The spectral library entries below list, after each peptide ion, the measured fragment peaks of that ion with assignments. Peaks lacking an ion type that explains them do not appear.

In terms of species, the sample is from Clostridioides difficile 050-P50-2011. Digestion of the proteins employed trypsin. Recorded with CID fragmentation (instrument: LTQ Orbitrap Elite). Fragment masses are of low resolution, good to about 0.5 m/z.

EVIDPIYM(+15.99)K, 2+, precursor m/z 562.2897
	201.14; 6 <a2>
	229.13; 27 <b2>
	294.12; 5 <y2>
	324.23; 21 <b3-18>
	342.11; 5 <b3>
	439.17; 31 <y3-18 or b4-18>
	448.37; 37 <y7(2+)>
	457.25; 24 <y3 or b4>
	667.34; 100 <y5>
	668.32; 24 <y5 iso1>
	782.36; 80 <y6>
	783.36; 23 <y6 iso1>
	895.48; 26 <y7>
	896.50; 13 <y7 iso1>
Assignment confidence: 0.99

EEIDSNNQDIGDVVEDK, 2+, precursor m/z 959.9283
	373.17; 13 <y3-18>
	391.14; 22 <y3>
	490.28; 58 <y4>
	491.31; 12 <y4 iso1>
	589.30; 17 <y5>
	761.31; 100 <y7>
	762.41; 29 <y7 iso1>
	831.10; 58 <y15(2+)>
	856.48; 22 <y8-18>
	874.59; 24 <y8>
	875.64; 15 <y8 iso1>
	912.49; 13 <b8-18>
	930.29; 37 <b8>
	951.15; 18 <p-18(2+)>
	989.55; 43 <y9>
	990.46; 10 <y9 iso1>
	1028.46; 26 <b9-17>
	1117.76; 15 <y10>
	1140.57; 10 <b10-18>
	1141.44; 25 <b10-17>
	1142.52; 19 <b10-17 iso1>
	1158.44; 27 <b10>
	1231.66; 21 <y11>
	1345.82; 14 <y12>
	1432.74; 31 <y13>
	1528.74; 35 <b14>
	1547.57; 20 <y14>
Assignment confidence: 0.99

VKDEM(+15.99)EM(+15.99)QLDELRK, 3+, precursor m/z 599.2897
	228.09; 5 <b2>
	343.26; 4 <b3>
	416.32; 6 <y3>
	545.29; 25 <y4>
	546.42; 9 <y4 iso1>
	566.55; 44 <y13(3+)>
	589.67; 28 <y9(2+)>
	660.38; 25 <y5>
	661.44; 7 <y5 iso1>
	773.45; 8 <y6>
	774.51; 3 <y6 iso1>
	785.09; 100 <y12(2+)>
	895.47; 3 <b7>
Assignment confidence: 0.99

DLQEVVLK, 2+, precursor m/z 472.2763
	147.11; 3 <y1>
	201.15; 36 <a2>
	229.06; 27 <b2>
	260.21; 14 <y2>
	339.21; 7 <b3-18>
	349.39; 11 <y6-18(2+)>
	357.14; 11 <b3>
	358.35; 41 <y6(2+)>
	458.30; 12 <y4>
	463.44; 34 <p-18(2+)>
	486.28; 7 <b4>
	557.31; 2 <a5>
	567.37; 2 <b5-18>
	585.30; 9 <b5>
	587.39; 53 <y5>
	588.47; 10 <y5 iso1>
	684.42; 13 <b6>
	685.42; 4 <b6 iso1>
	698.43; 5 <y6-17>
	699.48; 2 <y6-17 iso1>
	715.44; 100 <y6>
	716.44; 25 <y6 iso1>
	779.53; 5 <b7-18>
	797.52; 17 <b7>
	798.50; 3 <b7 iso1>
Assignment confidence: 0.99

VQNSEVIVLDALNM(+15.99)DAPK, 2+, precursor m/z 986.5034
	559.38; 10 <y5-18>
	577.29; 13 <y5>
	640.31; 17 <b6-17>
	641.36; 9 <b6-17 iso1>
	691.43; 32 <y6>
	692.28; 11 <y6 iso1>
	770.48; 27 <b7>
	804.57; 29 <y7>
	805.60; 10 <y7 iso1>
	869.72; 22 <b8>
	873.20; 28 <y16(2+)>
	875.58; 33 <y8>
	1097.73; 10 <b10>
	1103.66; 100 <y10>
	1104.55; 29 <y10 iso1>
	1168.79; 18 <b11>
	1202.59; 73 <y11>
	1203.52; 42 <y11 iso1>
	1315.81; 33 <y12>
	1316.73; 26 <y12 iso1>
	1542.87; 10 <b14>
	1728.85; 50 <b16>
	1729.94; 21 <b16 iso1>
	1744.94; 9 <y16>
Assignment confidence: 0.99